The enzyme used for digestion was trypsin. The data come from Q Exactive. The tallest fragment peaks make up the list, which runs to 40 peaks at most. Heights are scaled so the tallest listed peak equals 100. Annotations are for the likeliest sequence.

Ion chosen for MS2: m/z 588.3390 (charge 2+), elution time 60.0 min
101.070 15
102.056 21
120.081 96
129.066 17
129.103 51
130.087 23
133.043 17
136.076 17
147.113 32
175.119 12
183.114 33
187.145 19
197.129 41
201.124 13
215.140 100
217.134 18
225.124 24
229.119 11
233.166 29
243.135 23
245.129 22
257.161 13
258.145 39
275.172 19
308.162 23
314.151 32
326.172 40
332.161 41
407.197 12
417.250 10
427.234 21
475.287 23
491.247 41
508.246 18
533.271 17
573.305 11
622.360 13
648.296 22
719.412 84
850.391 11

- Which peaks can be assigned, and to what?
  immonium Q = 101.07, a1 = 102.06, immonium F = 120.08, y1-H2O = 129.10, y1-NH3 = 130.09, y1 = 147.11, internal-SI-H2O = 183.11, internal-SI = 201.12, a2 = 215.14, internal-PF-CO = 217.13, b2-H2O = 225.12, b2 = 243.14, internal-PF = 245.13, y2-H2O = 257.16, y2-NH3 = 258.15, y2 = 275.17, internal-PFS-H2O = 314.15, b3-H2O = 326.17, internal-PFS = 332.16, y4 = 475.29, internal-PFSIQ = 573.31, y5 = 622.36, y6 = 719.41

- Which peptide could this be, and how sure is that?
  1) EITLPFSIQK, firm, 99%